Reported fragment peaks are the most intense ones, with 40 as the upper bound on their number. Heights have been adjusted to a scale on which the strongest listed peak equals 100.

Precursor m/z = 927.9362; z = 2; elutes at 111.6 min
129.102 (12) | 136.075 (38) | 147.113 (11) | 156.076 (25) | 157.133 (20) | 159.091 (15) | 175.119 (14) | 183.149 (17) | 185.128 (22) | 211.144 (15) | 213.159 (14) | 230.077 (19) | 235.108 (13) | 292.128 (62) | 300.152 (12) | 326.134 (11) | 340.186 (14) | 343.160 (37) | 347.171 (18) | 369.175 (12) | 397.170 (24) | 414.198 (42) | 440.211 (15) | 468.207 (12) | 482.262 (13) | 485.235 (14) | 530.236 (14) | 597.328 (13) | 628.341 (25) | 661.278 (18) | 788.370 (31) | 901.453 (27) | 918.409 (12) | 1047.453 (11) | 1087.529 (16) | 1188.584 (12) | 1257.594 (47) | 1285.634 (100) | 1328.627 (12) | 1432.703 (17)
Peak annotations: 175.119 = y1, 628.341 = y5, 788.370 = y6, 901.453 = y7, 1087.529 = y8, 1188.584 = y9, 1285.634 = y10, 1432.703 = y11, 235.108 = b2, 292.128 = b3, 136.075 = imm(Y), 159.091 = imm(W)
Call: YAGMFPTWLC[Carbamidomethyl]PEQVR, 99%
Mods: carbamidomethylation on C10; Elemental formula: C85H123N21O22S2; Calculated mass: 1853.8593 Da; Bond coverage: 10 of 14; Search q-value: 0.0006

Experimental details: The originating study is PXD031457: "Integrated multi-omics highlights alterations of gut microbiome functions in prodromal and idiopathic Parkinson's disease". Sample conditions: organism: human gut metagenome; material: feces. The proteins had been digested by trypsin. Instrument of acquisition: Q Exactive HF.